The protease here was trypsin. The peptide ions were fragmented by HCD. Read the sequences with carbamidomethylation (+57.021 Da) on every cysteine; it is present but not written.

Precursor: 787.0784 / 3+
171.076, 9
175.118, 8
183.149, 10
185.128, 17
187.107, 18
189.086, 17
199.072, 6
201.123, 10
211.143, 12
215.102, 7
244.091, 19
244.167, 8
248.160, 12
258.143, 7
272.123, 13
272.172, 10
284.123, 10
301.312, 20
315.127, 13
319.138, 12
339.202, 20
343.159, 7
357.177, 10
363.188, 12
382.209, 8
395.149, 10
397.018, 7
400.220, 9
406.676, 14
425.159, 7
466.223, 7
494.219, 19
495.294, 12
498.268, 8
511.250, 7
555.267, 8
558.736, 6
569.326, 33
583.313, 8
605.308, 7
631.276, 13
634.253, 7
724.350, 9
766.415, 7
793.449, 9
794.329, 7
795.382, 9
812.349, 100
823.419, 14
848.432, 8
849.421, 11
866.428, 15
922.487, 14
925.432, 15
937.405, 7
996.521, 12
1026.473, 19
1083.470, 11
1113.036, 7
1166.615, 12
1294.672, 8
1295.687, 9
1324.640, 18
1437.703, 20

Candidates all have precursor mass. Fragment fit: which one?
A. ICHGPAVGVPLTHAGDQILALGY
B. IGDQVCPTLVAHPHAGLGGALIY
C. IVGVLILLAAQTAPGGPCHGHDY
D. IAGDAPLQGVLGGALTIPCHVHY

Answer: D
The b and y ions that match come to 0 for A, 0 for B, 0 for C and 13 for D.

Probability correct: 0.99
Peak identities: {"y2": 319.138, "y4": 555.267, "y6": 812.349, "y6++": 406.676, "y7": 925.432, "y8": 1026.473, "y12": 1324.640, "y13": 1437.703, "b2": 185.128, "b4": 357.177, "b8": 766.415, "b9": 823.419, "b10": 922.487, "internal AGD": 244.091, "internal DAP": 284.123, "internal AGDA": 315.127, "internal PLQ": 339.202, "internal PCH": 395.149, "internal PCHVH": 631.276}